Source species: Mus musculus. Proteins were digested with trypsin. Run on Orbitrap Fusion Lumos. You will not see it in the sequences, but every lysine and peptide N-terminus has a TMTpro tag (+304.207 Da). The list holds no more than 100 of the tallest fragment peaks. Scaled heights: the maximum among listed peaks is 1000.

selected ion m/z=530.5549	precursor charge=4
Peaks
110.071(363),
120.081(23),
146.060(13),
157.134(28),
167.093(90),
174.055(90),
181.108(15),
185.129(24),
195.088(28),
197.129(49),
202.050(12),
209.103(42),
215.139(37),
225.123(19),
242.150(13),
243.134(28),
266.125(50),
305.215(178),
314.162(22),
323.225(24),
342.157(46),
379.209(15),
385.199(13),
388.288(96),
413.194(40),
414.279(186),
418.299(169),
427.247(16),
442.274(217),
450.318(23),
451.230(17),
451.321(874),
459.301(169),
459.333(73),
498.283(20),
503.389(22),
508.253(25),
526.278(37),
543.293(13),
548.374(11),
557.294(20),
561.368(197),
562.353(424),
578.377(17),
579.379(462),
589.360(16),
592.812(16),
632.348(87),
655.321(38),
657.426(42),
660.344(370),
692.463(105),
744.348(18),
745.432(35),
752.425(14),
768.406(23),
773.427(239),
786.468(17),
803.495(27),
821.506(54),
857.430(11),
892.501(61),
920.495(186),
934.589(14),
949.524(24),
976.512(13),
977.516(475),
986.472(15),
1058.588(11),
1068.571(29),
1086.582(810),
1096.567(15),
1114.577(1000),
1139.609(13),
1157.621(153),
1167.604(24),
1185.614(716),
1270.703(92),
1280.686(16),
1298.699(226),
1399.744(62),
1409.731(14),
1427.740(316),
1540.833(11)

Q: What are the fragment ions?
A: y1 = 451.32, y2 = 579.38, y3 = 692.46, y4 = 821.51, y5 = 934.59, b1 = 442.27, b2 = 660.34, b3 = 773.43, b4 = 920.50, b5 = 977.52, b6 = 1114.58, b7 = 1185.61, b8 = 1298.70, b9 = 1427.74, b10 = 1540.83, y2-H2O = 561.37, y2-NH3 = 562.35, y4-H2O = 803.50, b6-H2O = 1096.57, b7-H2O = 1167.60, b8-H2O = 1280.69, b9-H2O = 1409.73, a1 = 414.28, a2 = 632.35, a3 = 745.43, a4 = 892.50, a5 = 949.52, a6 = 1086.58, a7 = 1157.62, a8 = 1270.70, a9 = 1399.74, int AL-CO = 157.13, int GH-CO = 167.09, int HA-CO = 181.11, int AL = 185.13, int GH = 195.09, int HA = 209.10, int LE-CO = 215.14, int LE-H2O = 225.12, int IQ = 242.15, int LE = 243.13, int GHA = 266.13, int FGH = 342.16, int GHAL = 379.21, int FGHA = 413.19, int HALE = 451.23, Imm-H = 110.07, Imm-F = 120.08, intact tag = 305.22

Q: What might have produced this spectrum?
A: HW[Dioxidation]LFGHALEIQK
Conf.: 0.90

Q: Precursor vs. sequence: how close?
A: Error in ppm: +1.6 (calculated m/z 530.5541).